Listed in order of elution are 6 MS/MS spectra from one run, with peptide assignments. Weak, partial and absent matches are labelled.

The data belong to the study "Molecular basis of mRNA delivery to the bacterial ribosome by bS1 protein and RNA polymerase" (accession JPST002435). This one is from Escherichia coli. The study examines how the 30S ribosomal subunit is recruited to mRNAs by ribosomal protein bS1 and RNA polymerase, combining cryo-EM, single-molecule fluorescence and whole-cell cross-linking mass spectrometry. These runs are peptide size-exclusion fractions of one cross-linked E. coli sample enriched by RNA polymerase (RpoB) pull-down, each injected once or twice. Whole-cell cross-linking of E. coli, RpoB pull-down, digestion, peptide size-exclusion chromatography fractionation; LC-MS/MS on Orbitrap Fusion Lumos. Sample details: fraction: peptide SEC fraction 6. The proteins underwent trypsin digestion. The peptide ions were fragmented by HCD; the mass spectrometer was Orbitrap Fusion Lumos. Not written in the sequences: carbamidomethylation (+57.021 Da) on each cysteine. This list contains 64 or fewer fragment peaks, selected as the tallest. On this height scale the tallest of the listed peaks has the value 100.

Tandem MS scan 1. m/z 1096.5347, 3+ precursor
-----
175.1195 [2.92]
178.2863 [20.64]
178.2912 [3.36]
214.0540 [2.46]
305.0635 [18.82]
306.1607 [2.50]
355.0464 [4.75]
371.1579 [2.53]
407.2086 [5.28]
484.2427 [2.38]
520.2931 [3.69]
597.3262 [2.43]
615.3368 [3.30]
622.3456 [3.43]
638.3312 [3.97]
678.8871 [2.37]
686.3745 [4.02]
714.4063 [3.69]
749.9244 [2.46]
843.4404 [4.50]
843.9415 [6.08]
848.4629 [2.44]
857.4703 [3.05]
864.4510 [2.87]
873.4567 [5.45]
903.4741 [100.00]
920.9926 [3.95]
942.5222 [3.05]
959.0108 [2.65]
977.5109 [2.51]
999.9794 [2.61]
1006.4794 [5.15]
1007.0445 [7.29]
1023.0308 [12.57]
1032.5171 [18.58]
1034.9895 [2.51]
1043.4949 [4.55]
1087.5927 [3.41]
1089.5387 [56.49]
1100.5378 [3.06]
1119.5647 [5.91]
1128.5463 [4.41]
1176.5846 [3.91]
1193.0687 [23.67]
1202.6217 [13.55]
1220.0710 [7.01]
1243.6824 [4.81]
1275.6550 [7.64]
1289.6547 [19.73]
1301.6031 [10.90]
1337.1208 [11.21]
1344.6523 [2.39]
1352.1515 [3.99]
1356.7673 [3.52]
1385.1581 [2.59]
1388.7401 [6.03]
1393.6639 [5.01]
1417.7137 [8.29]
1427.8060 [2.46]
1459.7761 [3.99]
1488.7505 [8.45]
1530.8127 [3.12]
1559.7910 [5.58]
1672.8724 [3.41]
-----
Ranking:
1) SATELLAYCNETGYSLSGLAM(+15.99)QNELALHSK (0.60)
Ions assigned: b(4)-H2O = 371.1579; b(5)-H2O = 484.2427; b(6)-H2O = 597.3262; b(6) = 615.3368; b(7) = 686.3745; y(22)²⁺ = 1220.0710; y(23)²⁺ = 1301.6031; y(24)²⁺ = 1337.1208; y(25)-NH3²⁺ = 1385.1581; y(25)²⁺ = 1393.6639

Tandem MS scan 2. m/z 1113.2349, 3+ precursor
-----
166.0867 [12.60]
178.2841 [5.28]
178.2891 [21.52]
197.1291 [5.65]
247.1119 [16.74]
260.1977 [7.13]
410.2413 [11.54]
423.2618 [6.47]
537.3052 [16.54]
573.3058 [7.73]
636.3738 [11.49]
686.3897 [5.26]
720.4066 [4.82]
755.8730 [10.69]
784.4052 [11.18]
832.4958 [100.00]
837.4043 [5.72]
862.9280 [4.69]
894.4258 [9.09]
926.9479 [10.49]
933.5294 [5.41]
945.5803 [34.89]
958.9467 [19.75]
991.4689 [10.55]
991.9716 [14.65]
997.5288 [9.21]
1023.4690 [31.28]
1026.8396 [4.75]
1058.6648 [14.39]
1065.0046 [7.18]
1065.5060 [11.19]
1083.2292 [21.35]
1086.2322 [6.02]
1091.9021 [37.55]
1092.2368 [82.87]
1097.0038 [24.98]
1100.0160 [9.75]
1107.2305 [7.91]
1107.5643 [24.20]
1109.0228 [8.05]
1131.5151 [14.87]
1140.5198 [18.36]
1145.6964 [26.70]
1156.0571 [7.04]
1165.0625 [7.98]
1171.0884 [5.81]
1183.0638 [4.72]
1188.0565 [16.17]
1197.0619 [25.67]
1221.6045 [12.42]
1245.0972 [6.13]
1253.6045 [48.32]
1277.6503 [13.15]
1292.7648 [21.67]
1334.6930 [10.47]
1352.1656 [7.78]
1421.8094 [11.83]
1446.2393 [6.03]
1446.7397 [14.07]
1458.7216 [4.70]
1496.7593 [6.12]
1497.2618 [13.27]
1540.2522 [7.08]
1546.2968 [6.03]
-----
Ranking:
1) VM(+15.99)VTSHLGRPTEGEYNEEFSLLPVVNYLK (0.99)
Mods: oxidation on M2
Elemental formula: C150H233N37O47S
Matched intensity: 79%
Ions assigned: int(PV) = 197.1291; b(2) = 247.1119; y(2) = 260.1977; int(PVVN) = 410.2413; y(3) = 423.2618; y(4) = 537.3052; int(PVVNY) = 573.3058; y(5) = 636.3738; int(PVVNYL) = 686.3897; b(7)-CH4SO = 720.4066; b(14)²⁺ = 755.8730; b(7) = 784.4052; y(7) = 832.4958; b(15)²⁺ = 837.4043; b(16)²⁺ = 894.4258; b(9)-CH4SO = 933.5294; y(8) = 945.5803; b(17)²⁺ = 958.9467; b(9) = 997.5288; b(18)²⁺ = 1023.4690; y(9) = 1058.6648; prec-CH4SO³⁺ = 1091.9021; prec-CH4SO³⁺ iso1 = 1092.2368; b(19)²⁺ = 1097.0038; prec-H2O³⁺ = 1107.2305; prec-NH3³⁺ = 1107.5643; b(20)-H2O²⁺ = 1131.5151; b(20)²⁺ = 1140.5198; y(10) = 1145.6964; y(20)²⁺ = 1171.0884; b(21)-H2O²⁺ = 1188.0565; b(21)²⁺ = 1197.0619; b(22)-NH3²⁺ = 1245.0972; b(22)²⁺ = 1253.6045; y(22)²⁺ = 1277.6503; y(11) = 1292.7648; y(12) = 1421.8094; y(25)²⁺ = 1446.2393; b(14)-CH4SO = 1446.7397; y(26)²⁺ = 1496.7593; y(26)²⁺ iso1 = 1497.2618; y(27)²⁺ = 1546.2968

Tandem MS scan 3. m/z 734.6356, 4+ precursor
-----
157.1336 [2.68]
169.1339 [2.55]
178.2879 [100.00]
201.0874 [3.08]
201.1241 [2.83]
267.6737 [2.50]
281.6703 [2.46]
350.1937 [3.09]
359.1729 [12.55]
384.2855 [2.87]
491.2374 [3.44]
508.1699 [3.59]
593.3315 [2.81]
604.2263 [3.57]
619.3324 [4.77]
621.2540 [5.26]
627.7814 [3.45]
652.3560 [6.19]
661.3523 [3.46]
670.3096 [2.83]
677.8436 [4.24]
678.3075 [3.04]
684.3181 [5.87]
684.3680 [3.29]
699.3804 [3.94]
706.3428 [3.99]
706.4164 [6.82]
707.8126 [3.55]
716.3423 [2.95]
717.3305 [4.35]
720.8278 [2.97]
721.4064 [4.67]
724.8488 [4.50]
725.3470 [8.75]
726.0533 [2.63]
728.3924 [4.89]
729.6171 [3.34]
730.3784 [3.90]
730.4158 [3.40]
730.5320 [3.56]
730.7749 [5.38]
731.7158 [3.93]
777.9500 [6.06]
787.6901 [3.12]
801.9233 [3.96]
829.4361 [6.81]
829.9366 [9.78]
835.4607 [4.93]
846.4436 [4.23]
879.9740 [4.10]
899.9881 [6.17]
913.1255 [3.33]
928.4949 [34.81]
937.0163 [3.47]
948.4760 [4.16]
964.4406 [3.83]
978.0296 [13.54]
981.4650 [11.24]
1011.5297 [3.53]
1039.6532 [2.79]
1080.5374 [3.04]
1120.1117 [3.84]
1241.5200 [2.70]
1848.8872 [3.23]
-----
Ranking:
1) GLNNPDLDAAVGEDLAQQLRDELELVK (0.90)
Mods: none
Elemental formula: C125H207N35O46
Matched intensity: 26%
Ions assigned: y(16)³⁺ = 619.3324; y(17)³⁺ = 652.3560; y(12)²⁺ = 721.4064; prec-NH3⁴⁺ = 730.3784; y(13)²⁺ = 777.9500; y(14)²⁺ = 835.4607; y(23)³⁺ = 846.4436; y(15)²⁺ = 899.9881; y(16)²⁺ = 928.4949; b(10)-NH3 = 964.4406; y(17)²⁺ = 978.0296; b(10) = 981.4650; b(11) = 1080.5374

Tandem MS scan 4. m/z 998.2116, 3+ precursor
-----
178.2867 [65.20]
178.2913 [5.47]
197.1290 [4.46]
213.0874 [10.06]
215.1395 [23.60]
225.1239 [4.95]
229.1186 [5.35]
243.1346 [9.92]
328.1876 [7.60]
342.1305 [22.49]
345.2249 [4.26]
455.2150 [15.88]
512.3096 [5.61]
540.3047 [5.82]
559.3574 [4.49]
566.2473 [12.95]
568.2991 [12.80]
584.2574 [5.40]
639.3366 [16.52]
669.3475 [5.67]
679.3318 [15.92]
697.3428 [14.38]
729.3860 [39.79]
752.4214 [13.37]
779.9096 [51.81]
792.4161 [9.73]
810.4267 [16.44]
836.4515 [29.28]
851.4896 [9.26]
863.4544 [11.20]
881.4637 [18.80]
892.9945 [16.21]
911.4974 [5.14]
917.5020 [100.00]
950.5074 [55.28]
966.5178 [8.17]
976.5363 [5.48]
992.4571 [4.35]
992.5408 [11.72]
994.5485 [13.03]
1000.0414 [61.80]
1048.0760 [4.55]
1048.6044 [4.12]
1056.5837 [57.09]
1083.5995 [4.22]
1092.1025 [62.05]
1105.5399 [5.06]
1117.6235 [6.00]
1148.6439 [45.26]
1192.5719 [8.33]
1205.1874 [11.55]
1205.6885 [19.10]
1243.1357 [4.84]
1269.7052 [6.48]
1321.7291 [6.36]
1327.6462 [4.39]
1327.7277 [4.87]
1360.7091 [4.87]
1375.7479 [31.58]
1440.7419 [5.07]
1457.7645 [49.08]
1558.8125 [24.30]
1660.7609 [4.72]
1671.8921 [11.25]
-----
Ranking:
1) ELPDELLALVDIITPNETEAEKLTGIR (0.99)
Mods: none
Elemental formula: C132H222N32O46
Matched intensity: 85%
Ions assigned: int(PD) = 213.0874; a(2) = 215.1395; b(2)-H2O = 225.1239; int(DI) = 229.1186; b(2) = 243.1346; int(LVD) = 328.1876; int(PDE) = 342.1305; y(3) = 345.2249; b(4) = 455.2150; y(5) = 559.3574; b(5)-H2O = 566.2473; int(PDELL) = 568.2991; b(5) = 584.2574; int(PDELLA) = 639.3366; a(6) = 669.3475; b(6)-H2O = 679.3318; b(6) = 697.3428; y(13)²⁺ = 729.3860; y(14)²⁺ = 779.9096; b(7)-H2O = 792.4161; b(7) = 810.4267; y(15)²⁺ = 836.4515; b(8)-H2O = 863.4544; b(8) = 881.4637; y(16)²⁺ = 892.9945; y(25)³⁺ = 917.5020; y(17)²⁺ = 950.5074; b(9)-H2O = 976.5363; prec-NH3³⁺ = 992.5408; b(9) = 994.5485; y(18)²⁺ = 1000.0414; y(19)-NH3²⁺ = 1048.0760; y(19)²⁺ = 1056.5837; y(20)²⁺ = 1092.1025; y(10) = 1117.6235; y(21)²⁺ = 1148.6439; y(22)²⁺ = 1205.1874; y(22)²⁺ iso1 = 1205.6885; y(23)²⁺ = 1269.7052; b(12) = 1321.7291; y(12) = 1360.7091; y(25)²⁺ = 1375.7479; y(13)-NH3 = 1440.7419; y(13) = 1457.7645; y(14) = 1558.8125; y(15) = 1671.8921

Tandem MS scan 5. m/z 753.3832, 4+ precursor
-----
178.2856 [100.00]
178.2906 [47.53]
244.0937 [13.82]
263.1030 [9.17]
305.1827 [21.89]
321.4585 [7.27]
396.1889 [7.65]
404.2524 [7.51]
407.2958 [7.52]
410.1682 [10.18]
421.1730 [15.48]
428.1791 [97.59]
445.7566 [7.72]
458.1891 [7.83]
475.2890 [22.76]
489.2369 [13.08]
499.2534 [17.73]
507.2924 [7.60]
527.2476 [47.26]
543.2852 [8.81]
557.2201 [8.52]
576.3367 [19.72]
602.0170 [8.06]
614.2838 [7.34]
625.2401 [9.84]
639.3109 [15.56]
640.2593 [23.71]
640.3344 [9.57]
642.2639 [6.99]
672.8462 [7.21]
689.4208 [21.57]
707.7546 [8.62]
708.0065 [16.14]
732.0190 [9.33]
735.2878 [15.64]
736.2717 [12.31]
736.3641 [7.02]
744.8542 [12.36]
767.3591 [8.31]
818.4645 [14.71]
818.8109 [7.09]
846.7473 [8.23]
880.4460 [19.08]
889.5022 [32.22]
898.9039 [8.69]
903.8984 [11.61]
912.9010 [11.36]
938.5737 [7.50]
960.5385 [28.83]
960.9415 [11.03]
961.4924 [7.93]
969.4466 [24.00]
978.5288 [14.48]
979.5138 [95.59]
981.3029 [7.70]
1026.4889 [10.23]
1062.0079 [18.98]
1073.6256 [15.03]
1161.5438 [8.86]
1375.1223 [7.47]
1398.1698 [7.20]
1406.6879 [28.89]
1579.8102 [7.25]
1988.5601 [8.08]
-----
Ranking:
1) FDGTPWSTDKDGIIMCLLAAEITAVTGK (0.90)
Mods: only the fixed ones
Elemental formula: C133H212N32O43S2
Matched intensity: 24%
Ions assigned: b(2) = 263.1030; y(3) = 305.1827; y(4) = 404.2524; b(4) = 421.1730; y(5) = 475.2890; y(6) = 576.3367; y(7) = 689.4208; b(14)²⁺ = 767.3591; y(8) = 818.4645; y(9) = 889.5022; b(16)-H2O²⁺ = 903.8984; b(16)²⁺ = 912.9010; y(10) = 960.5385; b(17)²⁺ = 969.4466; y(11) = 1073.6256; b(21)²⁺ = 1161.5438

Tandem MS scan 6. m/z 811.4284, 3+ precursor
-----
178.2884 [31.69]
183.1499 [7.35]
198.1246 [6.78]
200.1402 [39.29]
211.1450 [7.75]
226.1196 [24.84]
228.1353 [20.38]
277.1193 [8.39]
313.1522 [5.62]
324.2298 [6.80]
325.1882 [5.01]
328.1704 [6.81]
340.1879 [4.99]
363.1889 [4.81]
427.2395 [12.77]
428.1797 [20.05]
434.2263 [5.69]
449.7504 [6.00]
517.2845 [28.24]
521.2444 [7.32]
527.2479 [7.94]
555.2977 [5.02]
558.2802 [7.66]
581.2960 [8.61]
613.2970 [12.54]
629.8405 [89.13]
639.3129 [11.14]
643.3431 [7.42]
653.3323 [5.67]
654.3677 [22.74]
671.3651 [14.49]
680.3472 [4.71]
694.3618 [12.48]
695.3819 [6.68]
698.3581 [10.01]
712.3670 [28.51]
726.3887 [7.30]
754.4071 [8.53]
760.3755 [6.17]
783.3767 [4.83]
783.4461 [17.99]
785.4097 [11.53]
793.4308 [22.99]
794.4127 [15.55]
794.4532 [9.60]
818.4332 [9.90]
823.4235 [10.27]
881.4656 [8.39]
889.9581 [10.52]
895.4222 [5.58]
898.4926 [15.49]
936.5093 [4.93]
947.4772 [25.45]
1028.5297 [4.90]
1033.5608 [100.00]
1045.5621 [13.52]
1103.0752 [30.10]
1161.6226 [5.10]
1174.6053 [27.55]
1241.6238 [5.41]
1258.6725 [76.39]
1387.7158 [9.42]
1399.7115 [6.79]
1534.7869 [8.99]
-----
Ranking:
1) NLPVMVMLFEPQPLELFATDK (0.99)
Mods: none
Elemental formula: C113H178N24O31S2
Matched intensity: 70%
Ions assigned: int(LP-CO) = 183.1499; int(PQ-CO) = 198.1246; a(2) = 200.1402; int(LP) = 211.1450; int(PQ) = 226.1196; b(2) = 228.1353; int(FE) = 277.1193; b(3) = 325.1882; int(PVM) = 328.1704; int(PLE) = 340.1879; y(3) = 363.1889; int(PVMV) = 427.2395; y(4) = 434.2263; y(9)²⁺ = 517.2845; int(MLFE) = 521.2444; b(5) = 555.2977; int(PVMVM) = 558.2802; y(5) = 581.2960; y(11)²⁺ = 629.8405; b(6) = 654.3677; int(PVMVML) = 671.3651; y(12)²⁺ = 694.3618; b(7) = 785.4097; y(7) = 823.4235; b(8)-NH3 = 881.4656; y(15)²⁺ = 889.9581; b(8) = 898.4926; y(8) = 936.5093; b(9)-NH3 = 1028.5297; y(9) = 1033.5608; b(9) = 1045.5621; y(19)²⁺ = 1103.0752; y(10) = 1161.6226; b(10) = 1174.6053; y(11) = 1258.6725; y(12) = 1387.7158; b(12) = 1399.7115; y(13) = 1534.7869